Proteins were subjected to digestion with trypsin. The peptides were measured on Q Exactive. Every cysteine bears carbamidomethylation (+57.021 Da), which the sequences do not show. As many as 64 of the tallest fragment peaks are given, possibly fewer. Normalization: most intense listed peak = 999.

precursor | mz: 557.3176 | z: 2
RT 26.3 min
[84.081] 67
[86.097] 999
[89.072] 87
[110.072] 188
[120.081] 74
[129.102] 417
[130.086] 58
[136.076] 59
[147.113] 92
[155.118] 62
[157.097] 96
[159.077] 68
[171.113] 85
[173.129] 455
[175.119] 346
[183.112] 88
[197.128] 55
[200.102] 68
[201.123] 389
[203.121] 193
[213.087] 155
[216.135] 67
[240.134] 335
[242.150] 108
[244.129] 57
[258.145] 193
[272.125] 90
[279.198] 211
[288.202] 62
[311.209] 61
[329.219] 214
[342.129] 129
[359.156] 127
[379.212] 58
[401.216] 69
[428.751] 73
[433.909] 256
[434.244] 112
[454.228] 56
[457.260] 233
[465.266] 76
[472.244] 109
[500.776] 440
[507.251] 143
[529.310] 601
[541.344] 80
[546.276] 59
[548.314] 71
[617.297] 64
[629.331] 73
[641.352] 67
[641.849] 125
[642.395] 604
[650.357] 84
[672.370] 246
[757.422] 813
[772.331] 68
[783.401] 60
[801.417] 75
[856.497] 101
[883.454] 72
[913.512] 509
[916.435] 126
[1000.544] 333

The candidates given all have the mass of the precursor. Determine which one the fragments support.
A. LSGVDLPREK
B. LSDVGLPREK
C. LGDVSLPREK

(A)
A count of matched b and y ions gives 14 for A, 9 for B and 7 for C.

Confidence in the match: near certain, 99%
Assignments: 147.11 y1; 529.31 y4; 642.40 y5; 757.42 y6; 379.21 y6^2+; 856.50 y7; 428.75 y7^2+; 913.51 y8; 457.26 y8^2+; 1000.54 y9; 500.78 y9^2+; 201.12 b2; 258.15 b3; 472.24 b5; 129.10 y1-H2O; 130.09 y1-NH3; 183.11 b2-H2O; 240.13 b3-H2O; 454.23 b5-H2O; 173.13 a2; 548.31 prec-H2O^2+; 157.10 GV internal; 244.13 SGV internal; 272.13 GVD internal; 359.16 SGVD internal; 84.08 imm. K-NH3; 86.10 imm. L/I